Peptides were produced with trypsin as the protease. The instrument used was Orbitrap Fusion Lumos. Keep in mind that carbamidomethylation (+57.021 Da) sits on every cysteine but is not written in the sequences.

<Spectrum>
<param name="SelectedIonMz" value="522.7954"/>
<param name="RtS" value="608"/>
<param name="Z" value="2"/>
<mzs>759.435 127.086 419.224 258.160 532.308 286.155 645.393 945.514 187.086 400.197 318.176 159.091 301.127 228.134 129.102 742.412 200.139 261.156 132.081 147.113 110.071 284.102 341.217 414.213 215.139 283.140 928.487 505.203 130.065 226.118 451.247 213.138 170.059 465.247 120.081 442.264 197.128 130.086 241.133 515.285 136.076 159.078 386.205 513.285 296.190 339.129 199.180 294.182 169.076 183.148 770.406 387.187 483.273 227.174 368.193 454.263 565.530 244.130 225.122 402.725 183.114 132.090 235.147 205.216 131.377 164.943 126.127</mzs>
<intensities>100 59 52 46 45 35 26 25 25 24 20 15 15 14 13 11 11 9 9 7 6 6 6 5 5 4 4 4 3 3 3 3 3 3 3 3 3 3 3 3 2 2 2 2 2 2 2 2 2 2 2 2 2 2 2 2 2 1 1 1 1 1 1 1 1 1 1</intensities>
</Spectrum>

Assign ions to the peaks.
147.113 [y1] | 261.156 [y2] | 318.176 [y3] | 419.224 [y4] | 532.308 [y5] | 645.393 [y6] | 759.435 [y7] | 945.514 [y8] | 286.155 [b2] | 400.197 [b3] | 513.285 [b4] | 129.102 [y1-H2O] | 130.086 [y1-NH3] | 244.130 [y2-NH3] | 515.285 [y5-NH3] | 742.412 [y7-NH3] | 928.487 [y8-NH3] | 258.160 [a2] | 159.078 [int(TG)] | 197.128 [int(IT-H2O)] | 199.180 [int(II-CO)] | 200.139 [int(NI-CO)] | 215.139 [int(IT)] | 227.174 [int(II)] | 228.134 [int(NI)] | 301.127 [int(WN)] | 341.217 [int(NII)] | 386.205 [int(ITGN)] | 414.213 [int(WNI)] | 442.264 [int(NIIT)] | 159.091 [imm(W)]

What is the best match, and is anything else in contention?
1. VWNIITGNK, firm, 99%

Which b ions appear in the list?
b2, b3 and b4.

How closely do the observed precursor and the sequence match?
The error is -0.1 ppm relative to the theoretical m/z of 522.7955.

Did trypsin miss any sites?
None.

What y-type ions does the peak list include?
y1, y2, y3, y4, y5, y6, y7 and y8.